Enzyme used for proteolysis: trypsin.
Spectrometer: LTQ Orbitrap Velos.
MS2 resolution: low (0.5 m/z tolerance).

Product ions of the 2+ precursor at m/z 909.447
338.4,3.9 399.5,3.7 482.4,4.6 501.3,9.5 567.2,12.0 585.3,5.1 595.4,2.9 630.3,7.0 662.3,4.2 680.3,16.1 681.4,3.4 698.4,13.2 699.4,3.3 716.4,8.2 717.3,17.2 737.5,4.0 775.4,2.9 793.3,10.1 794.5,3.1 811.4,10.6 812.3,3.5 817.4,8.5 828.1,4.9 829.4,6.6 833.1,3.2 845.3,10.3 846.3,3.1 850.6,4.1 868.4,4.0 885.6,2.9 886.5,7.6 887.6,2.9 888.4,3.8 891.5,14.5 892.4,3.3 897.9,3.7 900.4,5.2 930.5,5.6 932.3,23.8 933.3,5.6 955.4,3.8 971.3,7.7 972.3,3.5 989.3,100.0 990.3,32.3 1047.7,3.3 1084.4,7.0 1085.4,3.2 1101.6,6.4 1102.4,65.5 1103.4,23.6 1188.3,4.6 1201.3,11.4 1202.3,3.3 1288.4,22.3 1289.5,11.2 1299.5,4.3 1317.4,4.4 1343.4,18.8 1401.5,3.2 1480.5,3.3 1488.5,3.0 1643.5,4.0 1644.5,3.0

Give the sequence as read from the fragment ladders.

For precursor m/z 909.447 and charge 2+: neutral mass 1816.879 Da.

y series | from C-terminus | start H2O + H+ (19.018):
y(n) 501.3: +482.3 = an unassigned stretch
y(n) 630.3: +129.0 = E
y(n) 717.3: +87.0 = S
y(n) 845.3: +128.0 = K/Q
y(n) 932.3: +87.0 = S
y(n) 989.3: +57.0 = G
y(n) 1102.4: +113.1 = L/I
y(n) 1201.3: +98.9 = V
y(n) 1288.4: +87.1 = S
y(n) 1401.5: +113.1 = L/I
y(n) 1488.5: +87.0 = S
Going from the last y ion to the whole peptide (MH+): 329.4 = an unassigned stretch

Stepping through the b ions from the N-terminus, beginning from a proton (1.007):
b(n) 716.4: +715.4 = an unassigned stretch
b(n) 829.4: +113.0 = L/I
b(n) 886.5: +57.1 = G
b(n) 1101.6: +215.1 = maybe K/Q + S, or N + T; order not shown
b(n) 1188.3: +86.7 = S
b(n) 1317.4: +129.1 = E
b(n) 1480.5: +163.1 = Y
b(n) 1643.5: +163.0 = Y
Step from the final b ion to the whole peptide (MH+ - H2O): 156.4 = R

From these steps alone: <329.4>SLSVLGS(K/Q)SEYYR. Mass does not tell L from I, so L stands for either.

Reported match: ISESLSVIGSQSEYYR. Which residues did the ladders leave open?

329.4 Da is ISE, whose residues add up to 329.159.
Total: 1816.884 Da calculated, 1816.879 Da from the precursor.

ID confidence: 99%
Peak labels: 501.3 is y3, 630.3 is y4, 698.4 is b7-H2O, 699.4 is b7-H2O isotope, 716.4 is b7, 717.3 is y5, 811.4 is b8-H2O, 812.3 is b8-H2O isotope, 829.4 is b8, 845.3 is y6, 846.3 is y6 isotope, 868.4 is b9-H2O, 886.5 is b9, 887.6 is b9 isotope, 900.4 is p-H2O²⁺, 932.3 is y7, 933.3 is y7 isotope, 955.4 is b10-H2O, 971.3 is y8-H2O, 989.3 is y8, 990.3 is y8 isotope, 1101.6 is b11, 1102.4 is y9, 1103.4 is y9 isotope, 1188.3 is b12, 1201.3 is y10, 1202.3 is y10 isotope, 1288.4 is y11, 1289.5 is y11 isotope, 1299.5 is b13-H2O, 1317.4 is b13, 1401.5 is y12, 1480.5 is b14, 1488.5 is y13, 1643.5 is b15, 1644.5 is b15 isotope